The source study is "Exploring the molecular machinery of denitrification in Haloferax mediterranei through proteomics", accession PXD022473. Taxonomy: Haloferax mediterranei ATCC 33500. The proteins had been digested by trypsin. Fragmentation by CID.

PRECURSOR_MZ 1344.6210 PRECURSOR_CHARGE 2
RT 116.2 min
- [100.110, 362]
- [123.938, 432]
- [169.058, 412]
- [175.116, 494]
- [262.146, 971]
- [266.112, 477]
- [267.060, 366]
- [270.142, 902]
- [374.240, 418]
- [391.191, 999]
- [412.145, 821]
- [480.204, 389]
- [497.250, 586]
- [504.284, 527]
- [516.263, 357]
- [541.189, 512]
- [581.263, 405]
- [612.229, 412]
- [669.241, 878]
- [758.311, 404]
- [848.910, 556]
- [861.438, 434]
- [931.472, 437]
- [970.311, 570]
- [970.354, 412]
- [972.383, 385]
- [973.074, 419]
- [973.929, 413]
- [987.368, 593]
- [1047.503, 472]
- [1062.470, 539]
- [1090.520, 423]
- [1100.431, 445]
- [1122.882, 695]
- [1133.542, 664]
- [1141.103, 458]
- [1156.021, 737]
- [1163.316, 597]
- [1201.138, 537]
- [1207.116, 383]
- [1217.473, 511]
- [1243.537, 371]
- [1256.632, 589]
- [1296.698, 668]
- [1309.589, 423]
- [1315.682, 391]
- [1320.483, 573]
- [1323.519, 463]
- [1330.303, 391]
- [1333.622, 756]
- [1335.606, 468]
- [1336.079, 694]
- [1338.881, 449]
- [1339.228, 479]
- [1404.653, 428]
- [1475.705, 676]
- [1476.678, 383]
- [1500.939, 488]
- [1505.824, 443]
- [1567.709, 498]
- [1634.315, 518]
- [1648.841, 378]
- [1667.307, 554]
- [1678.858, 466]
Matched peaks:
y1+	175.12
y3+	391.19
y4+	504.28
y8+	931.47
y10+	1133.54
y12+	1333.62
y13+	1404.65
y14+	1475.71
b9+	987.37
b10+	1100.43
b4-NH3+	412.15
b5-NH3+	541.19
b6-NH3+	669.24
b9-NH3+	970.35
precursor-H2O++	1335.61
precursor-NH3++	1336.08
Putative peptide: QDGQEQADDIIAAAESDAENILESR
How sure: fairly high, 90%
PTMs: none
Chemical formula: C108H174N32O48
Calculated mass: 2687.2158 Da
Mass error: +4.3 ppm
Backbone bonds with an ion: 10 of 24
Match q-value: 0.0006
Species: Haloferax mediterranei